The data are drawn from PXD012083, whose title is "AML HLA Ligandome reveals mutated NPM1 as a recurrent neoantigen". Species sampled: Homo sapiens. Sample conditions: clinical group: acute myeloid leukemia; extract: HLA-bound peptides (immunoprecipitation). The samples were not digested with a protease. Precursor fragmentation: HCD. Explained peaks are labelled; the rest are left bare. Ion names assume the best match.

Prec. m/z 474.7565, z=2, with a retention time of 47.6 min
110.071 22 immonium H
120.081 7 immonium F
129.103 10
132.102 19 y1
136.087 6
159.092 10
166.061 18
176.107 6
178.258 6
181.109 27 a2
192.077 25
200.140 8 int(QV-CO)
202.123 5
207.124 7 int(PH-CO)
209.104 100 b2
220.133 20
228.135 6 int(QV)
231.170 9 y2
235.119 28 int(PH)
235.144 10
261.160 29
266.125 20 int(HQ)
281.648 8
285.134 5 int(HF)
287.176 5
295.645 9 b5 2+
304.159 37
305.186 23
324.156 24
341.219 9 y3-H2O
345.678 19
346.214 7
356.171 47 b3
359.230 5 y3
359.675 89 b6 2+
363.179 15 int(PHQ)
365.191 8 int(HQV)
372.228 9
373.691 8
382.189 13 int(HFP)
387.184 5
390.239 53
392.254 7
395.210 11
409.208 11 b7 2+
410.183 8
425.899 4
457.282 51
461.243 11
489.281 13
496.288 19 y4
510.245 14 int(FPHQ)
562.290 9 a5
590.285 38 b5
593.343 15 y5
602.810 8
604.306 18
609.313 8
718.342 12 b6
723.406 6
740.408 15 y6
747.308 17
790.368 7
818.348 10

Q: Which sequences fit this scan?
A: AHFPHQVL [confident, 99%]

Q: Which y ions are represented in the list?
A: y1, y2, y3, y4, y5 and y6.

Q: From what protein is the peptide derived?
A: Glucose-6-phosphatase 3 (G6PC3, Q9BUM1), residues 166 to 173.

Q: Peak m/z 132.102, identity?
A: The ion y1 gives the peak at m/z 132.102; it corresponds to the last residue (L), charge 1+.